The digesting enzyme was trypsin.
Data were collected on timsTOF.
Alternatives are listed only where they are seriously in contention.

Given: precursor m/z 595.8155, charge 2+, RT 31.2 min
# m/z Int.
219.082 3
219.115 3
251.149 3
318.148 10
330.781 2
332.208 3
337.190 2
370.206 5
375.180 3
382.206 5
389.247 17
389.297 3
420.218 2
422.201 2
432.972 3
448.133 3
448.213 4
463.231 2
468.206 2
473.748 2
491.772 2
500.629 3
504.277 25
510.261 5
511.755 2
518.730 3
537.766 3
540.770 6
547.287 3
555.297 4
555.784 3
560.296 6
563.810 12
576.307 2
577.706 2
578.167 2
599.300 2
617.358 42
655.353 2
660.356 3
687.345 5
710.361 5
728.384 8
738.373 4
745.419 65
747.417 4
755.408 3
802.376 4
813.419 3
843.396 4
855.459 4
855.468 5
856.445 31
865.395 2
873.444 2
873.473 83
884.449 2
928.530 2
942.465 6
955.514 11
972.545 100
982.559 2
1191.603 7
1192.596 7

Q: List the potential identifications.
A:
1. AM(ox)VQQLDTLR (very high)

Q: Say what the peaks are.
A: 219.082 [b2] | 318.148 [b3] | 370.206 [int(QQL)] | 382.206 [b4-CH4SO] | 389.247 [y3] | 504.277 [y4] | 560.296 [y9++] | 563.810 [parent-CH4SO++] | 617.358 [y5] | 687.345 [b6] | 728.384 [y6-NH3] | 738.373 [b7-CH4SO] | 745.419 [y6] | 802.376 [b7] | 855.468 [y7-H2O] | 856.445 [y7-NH3] | 873.473 [y7] | 955.514 [y8-NH3] | 972.545 [y8]

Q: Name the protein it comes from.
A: Apolipoprotein A-IV (APOA4, Q32PJ2), residues 317 to 326.

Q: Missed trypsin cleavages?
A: There are none.

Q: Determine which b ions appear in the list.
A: b2, b3, b6 and b7.